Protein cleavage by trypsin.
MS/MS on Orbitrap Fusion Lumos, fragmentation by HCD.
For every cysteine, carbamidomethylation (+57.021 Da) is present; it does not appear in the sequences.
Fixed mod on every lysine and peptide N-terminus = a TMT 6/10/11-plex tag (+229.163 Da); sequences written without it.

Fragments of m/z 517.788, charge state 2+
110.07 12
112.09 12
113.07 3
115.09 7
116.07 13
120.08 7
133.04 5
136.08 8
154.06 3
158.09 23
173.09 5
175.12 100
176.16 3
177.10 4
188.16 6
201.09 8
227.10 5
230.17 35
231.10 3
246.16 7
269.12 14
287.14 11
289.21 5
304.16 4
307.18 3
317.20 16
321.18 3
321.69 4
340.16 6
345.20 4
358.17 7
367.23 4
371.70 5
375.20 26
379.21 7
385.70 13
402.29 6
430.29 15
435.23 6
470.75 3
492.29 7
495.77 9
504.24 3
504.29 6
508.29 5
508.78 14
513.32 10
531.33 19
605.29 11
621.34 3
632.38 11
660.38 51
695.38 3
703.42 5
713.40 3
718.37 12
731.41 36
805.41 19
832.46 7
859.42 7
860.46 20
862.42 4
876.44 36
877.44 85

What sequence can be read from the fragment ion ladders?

The precursor m/z of 517.788 at charge 2+ translates to a neutral mass of 1033.561 Da.

Series: y; read from: C-terminus; start: water plus a proton (19.018):
y1 175.12: +156.10 = R
y2 304.16: +129.04 = E
y3 375.20: +71.04 = A
y4 504.24: +129.04 = E
y5 605.29: +101.05 = T
y6 718.37: +113.08 = L/I
Remainder from the last y ion to MH+: 316.20 = S with the terminal +229.16

The b ladder begins at 1.007 (a proton) and is read from the N-terminus:
b1 317.20: +316.19 = S with the terminal +229.16
b2 430.29: +113.09 = L/I
b3 531.33: +101.04 = T
b4 660.38: +129.05 = E
b5 731.41: +71.03 = A
b6 860.46: +129.05 = E
MH+ minus water minus the last b ion: 156.10 = R

The sequence assigned to this spectrum is SLTEAER, and its computed mass is 1033.561 Da. Note that the steps do not separate L from I.

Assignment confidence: 99%
Identified fragments: immonium R-NH3 112.09, y1-NH3 158.09, internal EA-CO 173.09, y1 175.12, internal EA 201.09, whole tag 230.17, internal TE 231.10, y2-NH3 287.14, a1 289.21, y2 304.16, b1 317.20, y3-NH3 358.17, y3 375.20, a2 402.29, b2 430.29, y4 504.24, precursor-H2O^2+ 508.78, b3-H2O 513.32, b3 531.33, y5 605.29, a4 632.38, b4 660.38, a5 703.42, b5-H2O 713.40, y6 718.37, b5 731.41, a6 832.46, b6 860.46